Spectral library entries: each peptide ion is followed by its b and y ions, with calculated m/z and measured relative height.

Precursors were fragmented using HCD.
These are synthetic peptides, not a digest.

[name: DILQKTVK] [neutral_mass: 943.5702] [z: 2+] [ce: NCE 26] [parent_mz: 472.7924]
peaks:
mass_to_charge:147.113, intensity:150, ann:y1 | mass_to_charge:229.118, intensity:410, ann:b2 | mass_to_charge:246.181, intensity:40, ann:y2 | mass_to_charge:342.202, intensity:60, ann:b3 | mass_to_charge:347.229, intensity:90, ann:y3 |
mass_to_charge:358.737, intensity:440, ann:y6^2 | mass_to_charge:415.279, intensity:190, ann:y7^2 | mass_to_charge:470.261, intensity:30, ann:b4 | mass_to_charge:475.324, intensity:150, ann:y4 | mass_to_charge:598.356, intensity:20, ann:b5 |
mass_to_charge:603.382, intensity:360, ann:y5 | mass_to_charge:699.404, intensity:80, ann:b6 | mass_to_charge:716.466, intensity:999, ann:y6 | mass_to_charge:798.472, intensity:40, ann:b7
END

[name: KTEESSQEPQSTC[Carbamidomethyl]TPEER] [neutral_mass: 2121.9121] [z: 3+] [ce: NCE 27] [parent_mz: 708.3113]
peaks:
mass_to_charge:175.119, intensity:30, ann:y1 | mass_to_charge:265.632, intensity:70, ann:y4^2 | mass_to_charge:304.162, intensity:70, ann:y2 | mass_to_charge:316.156, intensity:20, ann:y5^2 | mass_to_charge:359.193, intensity:20, ann:b3 |
mass_to_charge:395.682, intensity:10, ann:b7^2 | mass_to_charge:396.171, intensity:60, ann:y6^2 | mass_to_charge:433.204, intensity:10, ann:y3 | mass_to_charge:446.695, intensity:50, ann:y7^2 | mass_to_charge:460.204, intensity:70, ann:b8^2 |
mass_to_charge:488.235, intensity:60, ann:b4 | mass_to_charge:490.211, intensity:30, ann:y8^2 | mass_to_charge:508.730, intensity:70, ann:b9^2 | mass_to_charge:530.257, intensity:360, ann:y4 | mass_to_charge:554.240, intensity:10, ann:y9^2 |
mass_to_charge:572.759, intensity:80, ann:b10^2 | mass_to_charge:575.267, intensity:60, ann:b5 | mass_to_charge:602.767, intensity:999, ann:y10^2 | mass_to_charge:616.276, intensity:70, ann:b11^2 | mass_to_charge:631.305, intensity:270, ann:y5 |
mass_to_charge:662.299, intensity:60, ann:b6 | mass_to_charge:666.799, intensity:20, ann:b12^2 | mass_to_charge:667.288, intensity:30, ann:y11^2 | mass_to_charge:746.815, intensity:10, ann:b13^2 | mass_to_charge:790.358, intensity:210, ann:b7 |
mass_to_charge:791.335, intensity:430, ann:y6 | mass_to_charge:892.383, intensity:270, ann:y7 | mass_to_charge:919.400, intensity:909, ann:b8 | mass_to_charge:979.415, intensity:430, ann:y8 | mass_to_charge:1016.453, intensity:20, ann:b9 |
mass_to_charge:1107.474, intensity:60, ann:y9 | mass_to_charge:1144.512, intensity:100, ann:b10 | mass_to_charge:1204.526, intensity:150, ann:y10 | mass_to_charge:1231.544, intensity:30, ann:b11 | mass_to_charge:1332.591, intensity:20, ann:b12 |
mass_to_charge:1333.569, intensity:20, ann:y11
END

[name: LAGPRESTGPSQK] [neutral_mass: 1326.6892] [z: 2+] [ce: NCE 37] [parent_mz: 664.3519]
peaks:
mass_to_charge:147.113, intensity:320, ann:y1 | mass_to_charge:185.128, intensity:130, ann:b2 | mass_to_charge:242.150, intensity:40, ann:b3 | mass_to_charge:275.171, intensity:120, ann:y2 | mass_to_charge:362.203, intensity:50, ann:y3 |
mass_to_charge:435.227, intensity:40, ann:b9^2 | mass_to_charge:459.256, intensity:130, ann:y4 | mass_to_charge:483.754, intensity:10, ann:b10^2 | mass_to_charge:495.304, intensity:40, ann:b5 | mass_to_charge:516.278, intensity:130, ann:y5 |
mass_to_charge:527.270, intensity:60, ann:b11^2 | mass_to_charge:543.781, intensity:40, ann:y10^2 | mass_to_charge:572.291, intensity:190, ann:y11^2 | mass_to_charge:607.810, intensity:140, ann:y12^2 | mass_to_charge:617.325, intensity:50, ann:y6 |
mass_to_charge:624.346, intensity:50, ann:b6 | mass_to_charge:704.357, intensity:60, ann:y7 | mass_to_charge:711.378, intensity:80, ann:b7 | mass_to_charge:812.426, intensity:220, ann:b8 | mass_to_charge:833.400, intensity:40, ann:y8 |
mass_to_charge:869.448, intensity:999, ann:b9 | mass_to_charge:966.500, intensity:40, ann:b10 | mass_to_charge:1053.532, intensity:410, ann:b11 | mass_to_charge:1086.554, intensity:10, ann:y10 | mass_to_charge:1143.575, intensity:110, ann:y11 |
mass_to_charge:1181.591, intensity:210, ann:b12 | mass_to_charge:1214.612, intensity:30, ann:y12
END

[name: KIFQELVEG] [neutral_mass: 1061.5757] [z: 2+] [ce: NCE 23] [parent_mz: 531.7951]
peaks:
mass_to_charge:205.082, intensity:260, ann:y2 | mass_to_charge:242.186, intensity:20, ann:b2 | mass_to_charge:304.150, intensity:70, ann:y3 | mass_to_charge:323.682, intensity:20, ann:b5^2 | mass_to_charge:380.224, intensity:100, ann:b6^2 |
mass_to_charge:389.255, intensity:30, ann:b3 | mass_to_charge:417.234, intensity:20, ann:y4 | mass_to_charge:429.758, intensity:70, ann:b7^2 | mass_to_charge:494.279, intensity:30, ann:b8^2 | mass_to_charge:517.313, intensity:30, ann:b4 |
mass_to_charge:646.356, intensity:200, ann:b5 | mass_to_charge:674.336, intensity:20, ann:y6 | mass_to_charge:759.440, intensity:589, ann:b6 | mass_to_charge:821.404, intensity:10, ann:y7 | mass_to_charge:858.508, intensity:999, ann:b7 |
mass_to_charge:987.551, intensity:20, ann:b8
END

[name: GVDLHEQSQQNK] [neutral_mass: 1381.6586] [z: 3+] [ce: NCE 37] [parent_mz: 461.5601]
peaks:
mass_to_charge:147.113, intensity:565, ann:y1 | mass_to_charge:157.097, intensity:848, ann:b2 | mass_to_charge:261.156, intensity:905, ann:y2 | mass_to_charge:272.124, intensity:132, ann:b3 | mass_to_charge:389.214, intensity:264, ann:y3 |
mass_to_charge:499.736, intensity:999, ann:y8^2 | mass_to_charge:517.273, intensity:113, ann:y4 | mass_to_charge:522.267, intensity:38, ann:b5 | mass_to_charge:556.278, intensity:94, ann:y9^2 | mass_to_charge:561.762, intensity:57, ann:b10^2 |
mass_to_charge:604.305, intensity:547, ann:y5 | mass_to_charge:613.792, intensity:207, ann:y10^2 | mass_to_charge:651.310, intensity:38, ann:b6 | mass_to_charge:732.363, intensity:339, ann:y6 | mass_to_charge:861.406, intensity:698, ann:y7 |
mass_to_charge:998.465, intensity:151, ann:y8
END

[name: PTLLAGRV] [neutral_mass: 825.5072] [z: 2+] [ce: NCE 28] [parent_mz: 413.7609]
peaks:
mass_to_charge:118.086, intensity:40, ann:y1 | mass_to_charge:199.108, intensity:509, ann:b2 | mass_to_charge:258.169, intensity:10, ann:y5^2 | mass_to_charge:312.192, intensity:210, ann:b3 | mass_to_charge:314.711, intensity:20, ann:y6^2 |
mass_to_charge:331.209, intensity:150, ann:y3 | mass_to_charge:355.221, intensity:30, ann:b7^2 | mass_to_charge:365.235, intensity:10, ann:y7^2 | mass_to_charge:402.246, intensity:539, ann:y4 | mass_to_charge:425.276, intensity:60, ann:b4 |
mass_to_charge:496.313, intensity:20, ann:b5 | mass_to_charge:515.330, intensity:669, ann:y5 | mass_to_charge:628.414, intensity:999, ann:y6 | mass_to_charge:729.462, intensity:679, ann:y7
END

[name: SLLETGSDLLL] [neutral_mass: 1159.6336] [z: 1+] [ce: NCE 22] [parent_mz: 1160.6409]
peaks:
mass_to_charge:314.207, intensity:10, ann:b3 | mass_to_charge:443.250, intensity:30, ann:b4 | mass_to_charge:544.298, intensity:60, ann:b5 | mass_to_charge:560.329, intensity:10, ann:y5 | mass_to_charge:601.319, intensity:40, ann:b6 |
mass_to_charge:617.350, intensity:50, ann:y6 | mass_to_charge:688.351, intensity:80, ann:b7 | mass_to_charge:718.398, intensity:150, ann:y7 | mass_to_charge:803.378, intensity:320, ann:b8 | mass_to_charge:847.441, intensity:80, ann:y8 |
mass_to_charge:916.462, intensity:879, ann:b9 | mass_to_charge:960.525, intensity:70, ann:y9 | mass_to_charge:1029.546, intensity:999, ann:b10
END

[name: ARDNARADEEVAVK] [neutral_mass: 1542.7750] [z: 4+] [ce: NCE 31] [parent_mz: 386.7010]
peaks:
mass_to_charge:147.113, intensity:340, ann:y1 | mass_to_charge:208.647, intensity:20, ann:y4^2 | mass_to_charge:228.146, intensity:30, ann:b2 | mass_to_charge:246.181, intensity:150, ann:y2 | mass_to_charge:317.218, intensity:330, ann:y3 |
mass_to_charge:342.680, intensity:60, ann:b6^2 | mass_to_charge:343.172, intensity:80, ann:b3 | mass_to_charge:378.199, intensity:20, ann:b7^2 | mass_to_charge:416.287, intensity:130, ann:y4 | mass_to_charge:435.712, intensity:999, ann:b8^2 |
mass_to_charge:457.215, intensity:40, ann:b4 | mass_to_charge:500.234, intensity:599, ann:b9^2 | mass_to_charge:528.253, intensity:40, ann:b5 | mass_to_charge:564.755, intensity:589, ann:b10^2 | mass_to_charge:614.289, intensity:30, ann:b11^2
END

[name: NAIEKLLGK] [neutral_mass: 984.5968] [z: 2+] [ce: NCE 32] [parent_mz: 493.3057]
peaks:
mass_to_charge:147.113, intensity:140, ann:y1 | mass_to_charge:186.087, intensity:799, ann:b2 | mass_to_charge:204.134, intensity:390, ann:y2 | mass_to_charge:299.171, intensity:320, ann:b3 | mass_to_charge:317.218, intensity:280, ann:y3 |
mass_to_charge:344.224, intensity:30, ann:y6^2 | mass_to_charge:400.766, intensity:310, ann:y7^2 | mass_to_charge:428.214, intensity:40, ann:b4 | mass_to_charge:430.302, intensity:260, ann:y4 | mass_to_charge:436.284, intensity:420, ann:y8^2 |
mass_to_charge:556.309, intensity:20, ann:b5 | mass_to_charge:558.397, intensity:290, ann:y5 | mass_to_charge:687.440, intensity:999, ann:y6 | mass_to_charge:782.477, intensity:90, ann:b7 | mass_to_charge:800.524, intensity:999, ann:y7 |
mass_to_charge:839.499, intensity:30, ann:b8 | mass_to_charge:871.561, intensity:140, ann:y8
END

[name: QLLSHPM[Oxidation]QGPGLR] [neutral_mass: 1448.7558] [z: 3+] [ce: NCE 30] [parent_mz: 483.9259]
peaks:
mass_to_charge:175.119, intensity:110, ann:y1 | mass_to_charge:221.642, intensity:100, ann:y4^2 | mass_to_charge:242.150, intensity:70, ann:b2 | mass_to_charge:250.153, intensity:30, ann:y5^2 | mass_to_charge:345.224, intensity:70, ann:y3 |
mass_to_charge:355.234, intensity:10, ann:b3 | mass_to_charge:412.210, intensity:20, ann:b7^2 | mass_to_charge:436.226, intensity:999, ann:y8^2 | mass_to_charge:442.277, intensity:410, ann:y4 | mass_to_charge:499.299, intensity:400, ann:y5 |
mass_to_charge:504.750, intensity:220, ann:b9^2 | mass_to_charge:548.272, intensity:470, ann:y10^2 | mass_to_charge:604.814, intensity:629, ann:y11^2 | mass_to_charge:627.357, intensity:330, ann:y6 | mass_to_charge:661.356, intensity:110, ann:y12^2 |
mass_to_charge:774.393, intensity:90, ann:y7 | mass_to_charge:871.445, intensity:529, ann:y8
END